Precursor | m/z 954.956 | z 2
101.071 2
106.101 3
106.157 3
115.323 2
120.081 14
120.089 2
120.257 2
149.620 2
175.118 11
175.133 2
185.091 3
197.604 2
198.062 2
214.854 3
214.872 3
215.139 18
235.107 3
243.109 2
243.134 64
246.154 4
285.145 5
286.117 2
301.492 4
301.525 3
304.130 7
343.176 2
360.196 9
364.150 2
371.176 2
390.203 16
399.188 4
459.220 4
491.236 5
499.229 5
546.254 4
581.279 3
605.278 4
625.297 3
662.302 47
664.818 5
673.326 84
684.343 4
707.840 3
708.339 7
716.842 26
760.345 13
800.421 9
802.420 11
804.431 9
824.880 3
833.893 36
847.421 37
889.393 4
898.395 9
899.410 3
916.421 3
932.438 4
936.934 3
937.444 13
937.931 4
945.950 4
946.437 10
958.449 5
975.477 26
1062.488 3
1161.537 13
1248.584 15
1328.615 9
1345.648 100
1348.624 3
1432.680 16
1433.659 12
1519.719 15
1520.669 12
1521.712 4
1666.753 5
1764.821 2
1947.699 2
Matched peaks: 175.118 is y1, 246.154 is y2, 360.196 is y3, 491.236 is y4, 605.278 is y5, 662.302 is y6, 847.421 is y7, 975.477 is y8, 1161.537 is y9, 581.279 is y9 2+, 1248.584 is y10, 1345.648 is y11, 673.326 is y11 2+, 1432.680 is y12, 716.842 is y12 2+, 1519.719 is y13, 760.345 is y13 2+, 1666.753 is y14, 833.893 is y14 2+, 898.395 is y15 2+, 243.134 is b2, 390.203 is b3, 1062.488 is b9, 343.176 is y3-NH3, 958.449 is y8-NH3, 1328.615 is y11-NH3, 664.818 is y11-NH3 2+, 707.840 is y12-H2O 2+, 708.339 is y12-NH3 2+, 824.880 is y14-H2O 2+, 889.393 is y15-H2O 2+, 459.220 is b4-H2O, 546.254 is b5-H2O, 916.421 is b8-H2O, 215.139 is a2, 945.950 is parent-H2O 2+, 946.437 is parent-NH3 2+, 185.091 is int(SP), 235.107 is int(FS), 364.150 is int(EFS), 499.229 is int(PSWQ), 684.343 is int(PSWQK[Carbamidomethyl]), 101.071 is Q immonium, 120.081 is F immonium
Possible identities:
1. LEFSSPSWQK[Carbamidomethyl]GNMNAR - 90%
Modifications: carbamidomethylation on K10
Elemental formula: C82H125N25O26S
Calculated mass: 1907.8948 Da
Explained intensity: 82%
Cleavages seen: 15 of 15
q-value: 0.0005
Taxon: Gallus gallus
Order not fixed by the main ion series: none

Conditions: The sample: organism: Gallus gallus; fraction: high-pH fraction 7. Proteins were subjected to digestion with trypsin. The instrument was Q Exactive, and the fragmentation method was HCD.